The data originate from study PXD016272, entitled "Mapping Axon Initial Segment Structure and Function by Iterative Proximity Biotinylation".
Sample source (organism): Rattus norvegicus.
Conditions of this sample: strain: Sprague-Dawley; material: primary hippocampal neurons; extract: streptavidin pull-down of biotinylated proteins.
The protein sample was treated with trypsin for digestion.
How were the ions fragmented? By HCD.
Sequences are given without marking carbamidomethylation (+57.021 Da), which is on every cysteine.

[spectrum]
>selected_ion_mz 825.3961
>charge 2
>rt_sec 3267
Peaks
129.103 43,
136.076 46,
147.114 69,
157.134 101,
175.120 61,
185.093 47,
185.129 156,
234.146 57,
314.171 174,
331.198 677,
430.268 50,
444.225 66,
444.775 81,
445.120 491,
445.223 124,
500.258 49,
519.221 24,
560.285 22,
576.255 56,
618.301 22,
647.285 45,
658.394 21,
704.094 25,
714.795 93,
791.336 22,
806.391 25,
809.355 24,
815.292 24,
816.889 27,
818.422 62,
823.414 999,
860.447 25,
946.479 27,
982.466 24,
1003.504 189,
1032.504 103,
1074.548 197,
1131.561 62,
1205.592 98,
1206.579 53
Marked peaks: 147.114 = y1; 234.146 = y2; 331.198 = y3; 430.268 = y4; 818.422 = y8; 946.479 = y9; 1003.504 = y10; 1074.548 = y11; 1205.592 = y12; 185.129 = b2; 314.171 = b3; 576.255 = b5; 647.285 = b6; 129.103 = y1-H2O; 157.134 = a2; 816.889 = precursor-NH3 2+; 185.093 = int PS
Best match: ALEMMAGQTTDAVPSK
Match confidence: 0.99
Could also be: none
Intensity explained: 46%
Bond coverage: 11 of 15
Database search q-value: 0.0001
Protein's organism: Rattus norvegicus
Precursor neutral mass: 1648.778 Da